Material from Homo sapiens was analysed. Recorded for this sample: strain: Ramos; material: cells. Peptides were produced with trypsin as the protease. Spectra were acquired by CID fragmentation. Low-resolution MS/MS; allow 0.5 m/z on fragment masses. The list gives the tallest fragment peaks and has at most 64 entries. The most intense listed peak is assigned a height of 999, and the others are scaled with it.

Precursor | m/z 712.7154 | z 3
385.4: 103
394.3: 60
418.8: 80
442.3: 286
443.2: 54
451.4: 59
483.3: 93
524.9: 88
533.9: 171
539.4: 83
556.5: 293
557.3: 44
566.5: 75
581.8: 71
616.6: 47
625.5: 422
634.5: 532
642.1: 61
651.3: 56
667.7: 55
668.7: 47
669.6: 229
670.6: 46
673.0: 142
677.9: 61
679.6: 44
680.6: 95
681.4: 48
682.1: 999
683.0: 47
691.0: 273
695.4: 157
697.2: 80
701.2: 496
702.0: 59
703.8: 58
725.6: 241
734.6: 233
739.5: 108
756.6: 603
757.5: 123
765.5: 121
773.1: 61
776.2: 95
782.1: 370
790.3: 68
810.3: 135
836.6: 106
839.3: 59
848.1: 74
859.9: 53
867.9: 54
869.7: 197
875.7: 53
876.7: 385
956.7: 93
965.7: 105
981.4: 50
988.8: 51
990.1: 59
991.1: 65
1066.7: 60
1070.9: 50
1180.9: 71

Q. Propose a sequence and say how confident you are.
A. (+304.21)-LDTMAETNSISLNGPLR, probability 99%

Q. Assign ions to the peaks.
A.
ion	m/z
b10-H2O++	682.1
y7	756.6
b3 or b9++	634.5
b9-H2O++	625.5
b14++	876.7
b12-H2O++	782.1
y5	556.5
y4	442.3
b10++	691.0
b11-H2O++	725.6
b11++	734.6
y6	669.6
y8	869.7
b7++	533.9
y7 isotope	757.5
b4	765.5
y7-NH3	739.5
b5	836.6
b6	965.7
y3	385.4
y9	956.7
y5-NH3	539.4
b5++	418.8
b13++	848.1
b8	1180.9
b7	1066.7
y4 isotope	443.2
y6 isotope	670.6
y5 isotope	557.3

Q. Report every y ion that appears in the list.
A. y3, y4, y5, y6, y7, y8 and y9.

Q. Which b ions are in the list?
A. b4, b5, b6, b7, b8, b10, b11, b13 and b14.

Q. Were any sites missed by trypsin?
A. There are none.

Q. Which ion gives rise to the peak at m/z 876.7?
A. The peak at m/z 876.7 is assigned to b14++, which represents the first 14 residues (LDTMAETNSISLNG), charge 2+.